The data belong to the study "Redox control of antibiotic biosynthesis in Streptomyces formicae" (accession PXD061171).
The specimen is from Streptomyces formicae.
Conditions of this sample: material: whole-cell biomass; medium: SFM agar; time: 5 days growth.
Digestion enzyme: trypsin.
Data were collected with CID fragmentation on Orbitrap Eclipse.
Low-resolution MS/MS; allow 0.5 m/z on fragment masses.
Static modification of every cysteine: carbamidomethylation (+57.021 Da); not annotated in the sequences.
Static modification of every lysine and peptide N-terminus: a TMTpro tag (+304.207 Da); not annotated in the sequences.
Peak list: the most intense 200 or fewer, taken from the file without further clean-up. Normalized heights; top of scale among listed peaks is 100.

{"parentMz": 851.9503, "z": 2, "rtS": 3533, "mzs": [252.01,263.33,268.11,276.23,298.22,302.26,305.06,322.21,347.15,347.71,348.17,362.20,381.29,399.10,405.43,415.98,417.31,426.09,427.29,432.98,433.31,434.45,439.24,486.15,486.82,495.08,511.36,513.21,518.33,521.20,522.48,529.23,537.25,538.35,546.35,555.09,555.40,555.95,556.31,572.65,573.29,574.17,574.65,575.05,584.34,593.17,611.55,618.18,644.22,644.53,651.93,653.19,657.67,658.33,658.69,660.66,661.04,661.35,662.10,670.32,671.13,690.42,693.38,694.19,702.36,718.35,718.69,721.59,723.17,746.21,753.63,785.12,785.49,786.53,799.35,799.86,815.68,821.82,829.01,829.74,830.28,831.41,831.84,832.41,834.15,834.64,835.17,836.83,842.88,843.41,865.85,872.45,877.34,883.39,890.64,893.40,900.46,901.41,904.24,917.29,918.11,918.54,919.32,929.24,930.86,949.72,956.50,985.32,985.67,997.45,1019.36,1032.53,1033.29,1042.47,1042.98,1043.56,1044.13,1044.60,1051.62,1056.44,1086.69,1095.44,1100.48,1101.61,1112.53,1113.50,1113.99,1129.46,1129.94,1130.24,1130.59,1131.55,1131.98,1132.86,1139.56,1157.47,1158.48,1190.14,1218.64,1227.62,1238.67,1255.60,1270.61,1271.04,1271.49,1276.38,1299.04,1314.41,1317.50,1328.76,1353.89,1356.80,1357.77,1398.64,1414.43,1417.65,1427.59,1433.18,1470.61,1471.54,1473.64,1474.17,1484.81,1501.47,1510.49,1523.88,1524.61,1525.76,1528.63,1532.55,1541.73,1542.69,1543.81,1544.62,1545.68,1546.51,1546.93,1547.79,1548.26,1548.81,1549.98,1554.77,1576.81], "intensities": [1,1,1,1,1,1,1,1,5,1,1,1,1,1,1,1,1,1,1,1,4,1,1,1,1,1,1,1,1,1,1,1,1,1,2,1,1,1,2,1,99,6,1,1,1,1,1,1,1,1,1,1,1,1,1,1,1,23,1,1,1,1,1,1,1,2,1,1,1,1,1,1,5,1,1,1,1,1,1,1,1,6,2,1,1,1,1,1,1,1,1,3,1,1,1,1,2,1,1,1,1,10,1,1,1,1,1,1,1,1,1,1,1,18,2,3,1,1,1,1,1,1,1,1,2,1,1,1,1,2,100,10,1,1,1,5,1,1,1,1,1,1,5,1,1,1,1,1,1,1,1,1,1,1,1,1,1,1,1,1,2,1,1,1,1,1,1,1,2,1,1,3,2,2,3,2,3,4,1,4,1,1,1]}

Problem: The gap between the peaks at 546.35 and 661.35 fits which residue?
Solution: gap=115.00; residue=aspartate (D); residue mass=115.03

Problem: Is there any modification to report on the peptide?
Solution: No modification to report.

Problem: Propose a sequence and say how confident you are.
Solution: QLDGLSPDPEATR
ID confidence: very strong, 99%

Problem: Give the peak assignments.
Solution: {"347.15": "y3", "573.29": "y5", "785.49": "y7", "872.45": "y8", "1042.47": "y10", "1157.47": "y11", "1270.61": "y12", "433.31": "b1", "546.35": "b2", "661.35": "b3", "831.41": "b5", "918.54": "b6", "1130.59": "b8", "434.45": "b1+i", "574.17": "y5+i", "786.53": "y7+i", "1131.55": "b8+i", "1158.48": "y11+i"}

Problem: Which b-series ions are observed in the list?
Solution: b1, b2, b3, b5, b6 and b8.

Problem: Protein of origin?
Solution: 3-oxoacyl-[acyl-carrier protein] reductase (KY5_1748, A0A291Q5I7), residues 191 to 203.

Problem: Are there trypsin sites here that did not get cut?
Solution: None.

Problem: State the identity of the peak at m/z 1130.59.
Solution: m/z 1130.59: b8, the first 8 residues (QLDGLSPD), charge 1+.